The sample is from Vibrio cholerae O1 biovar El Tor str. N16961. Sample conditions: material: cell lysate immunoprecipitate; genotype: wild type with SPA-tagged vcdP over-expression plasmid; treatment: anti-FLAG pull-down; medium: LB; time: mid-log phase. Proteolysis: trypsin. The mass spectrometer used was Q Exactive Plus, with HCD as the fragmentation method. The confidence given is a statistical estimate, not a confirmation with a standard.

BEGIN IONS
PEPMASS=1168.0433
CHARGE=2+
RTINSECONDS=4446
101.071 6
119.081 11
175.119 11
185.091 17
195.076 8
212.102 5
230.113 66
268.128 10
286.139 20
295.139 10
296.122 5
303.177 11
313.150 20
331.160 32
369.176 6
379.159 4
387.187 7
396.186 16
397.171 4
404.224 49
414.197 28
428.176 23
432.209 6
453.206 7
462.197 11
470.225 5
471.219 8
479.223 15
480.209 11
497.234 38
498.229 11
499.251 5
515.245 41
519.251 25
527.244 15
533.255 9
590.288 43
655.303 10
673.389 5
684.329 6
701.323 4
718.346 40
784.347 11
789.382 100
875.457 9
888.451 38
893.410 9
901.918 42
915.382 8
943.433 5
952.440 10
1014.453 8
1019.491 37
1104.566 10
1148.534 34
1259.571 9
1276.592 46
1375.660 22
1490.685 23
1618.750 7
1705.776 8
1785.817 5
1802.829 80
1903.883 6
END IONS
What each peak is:
y1: 175.119
y3: 303.177
y4: 404.224
y5: 519.251
y6: 590.288
y7: 718.346
y8: 789.382
y9: 888.451
y10: 1019.491
y11: 1148.534
y12: 1276.592
y13: 1375.660
y14: 1490.685
y15: 1618.750
y16: 1705.776
y17: 1802.829
y17++: 901.918
y18: 1903.883
y18++: 952.440
b2: 230.113
b3: 331.160
b4: 432.209
b5: 533.255
y7-NH3: 701.323
y12-NH3: 1259.571
y17-NH3: 1785.817
y17-NH3++: 893.410
y18-H2O++: 943.433
b2-H2O: 212.102
b3-H2O: 313.150
b4-H2O: 414.197
b5-H2O: 515.245
int(PS): 185.091
int(TPS-H2O): 268.128
int(TPS): 286.139
int(TTPS): 387.187
int(PSQD): 428.176
int(QDVQ): 471.219
int(PSQDV): 527.244
int(PSQDVQ): 655.303
immonium Q: 101.071
Candidates, best first:
1) TQTTTPSQDVQEMVAQADTGAR 0.99
Elemental formula: C93H155N29O39S
Explained intensity: 81%
Bonds covered: 19 of 21
From protein: TRAP C4-dicarboxylate transport system permease DctM subunit domain-containing protein (VC_0429, Q9KUT6)
Residues: 2-23
Protein's organism: Vibrio cholerae
Observed mass: 2334.072 Da
Order not shown by the fragments: T1-Q2, G20-A21